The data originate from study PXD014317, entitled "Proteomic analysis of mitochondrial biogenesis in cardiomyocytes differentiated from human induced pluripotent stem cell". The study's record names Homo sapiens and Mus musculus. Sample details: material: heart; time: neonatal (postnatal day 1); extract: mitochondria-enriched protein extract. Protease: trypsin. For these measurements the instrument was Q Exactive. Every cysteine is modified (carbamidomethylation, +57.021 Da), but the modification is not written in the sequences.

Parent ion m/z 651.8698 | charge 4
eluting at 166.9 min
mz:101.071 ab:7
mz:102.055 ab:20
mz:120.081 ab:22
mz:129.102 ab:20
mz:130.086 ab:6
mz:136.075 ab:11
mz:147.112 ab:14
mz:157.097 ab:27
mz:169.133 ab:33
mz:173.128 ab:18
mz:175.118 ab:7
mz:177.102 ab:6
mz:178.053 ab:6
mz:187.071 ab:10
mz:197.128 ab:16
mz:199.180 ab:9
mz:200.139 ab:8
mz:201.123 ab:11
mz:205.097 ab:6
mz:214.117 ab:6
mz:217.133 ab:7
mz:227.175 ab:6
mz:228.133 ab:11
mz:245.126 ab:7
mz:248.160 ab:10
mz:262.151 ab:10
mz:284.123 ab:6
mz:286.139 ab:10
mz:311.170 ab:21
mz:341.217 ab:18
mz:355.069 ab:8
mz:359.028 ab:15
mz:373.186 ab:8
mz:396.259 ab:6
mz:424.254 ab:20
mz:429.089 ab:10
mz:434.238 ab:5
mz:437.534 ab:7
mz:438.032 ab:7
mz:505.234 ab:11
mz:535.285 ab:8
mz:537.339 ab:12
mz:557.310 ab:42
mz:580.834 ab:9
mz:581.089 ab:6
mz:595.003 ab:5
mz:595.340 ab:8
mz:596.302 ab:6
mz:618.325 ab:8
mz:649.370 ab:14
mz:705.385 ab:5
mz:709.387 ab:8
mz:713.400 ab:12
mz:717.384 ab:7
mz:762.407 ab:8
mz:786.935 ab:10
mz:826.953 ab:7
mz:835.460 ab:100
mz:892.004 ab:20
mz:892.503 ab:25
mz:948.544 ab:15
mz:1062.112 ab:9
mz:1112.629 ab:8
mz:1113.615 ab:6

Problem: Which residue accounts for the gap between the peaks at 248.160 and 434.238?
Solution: Taking the difference yields 186.078, in agreement with tryptophan (W), residue mass 186.079.

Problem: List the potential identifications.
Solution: VGEPVNLLIPFQGKPRPQVTWTK
Est. probability: 0.99
Other candidates: n/a

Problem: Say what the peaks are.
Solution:
y1: 147.112
y2: 248.160
y3: 434.238
y4: 535.285
y6: 762.407
y9: 1112.629
y11^2+: 649.370
y12^2+: 713.400
y13^2+: 786.935
y14^2+: 835.460
y14^3+: 557.310
y15^2+: 892.004
y15^3+: 595.003
y16^2+: 948.544
y18^2+: 1062.112
b2: 157.097
b3: 286.139
b6: 596.302
b7: 709.387
y1-17: 130.086
y14-17^2+: 826.953
a2: 129.102
PV-28 internal: 169.133
VT-28 internal: 173.128
GE internal: 187.071
PV internal: 197.128
LL-28 internal: 199.180
NL-28 internal: 200.139
VT internal: 201.123
VN internal: 214.117
PF-28 internal: 217.133
LL internal: 227.175
NL internal: 228.133
PF internal: 245.126
GEP internal: 284.123
PVN internal: 311.170
NLL internal: 341.217
PFQ internal: 373.186
PVNL internal: 424.254
PVNLL internal: 537.339
imm Q: 101.071
imm E: 102.055
imm F: 120.081
y15^3+ 13C: 595.340
y15^2+ 13C: 892.503

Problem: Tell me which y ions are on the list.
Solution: y1, y2, y3, y4, y6, y9, y11, y12, y13, y14, y15, y16 and y18.

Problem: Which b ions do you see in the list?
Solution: b2, b3, b6 and b7.

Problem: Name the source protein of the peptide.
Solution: Myosin-binding protein C, cardiac-type (MYBPC3, Q14896, Homo sapiens), residues 987 to 1009; it is shared, with other genes numbering 1.

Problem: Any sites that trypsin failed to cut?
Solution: Missed cleavages: none.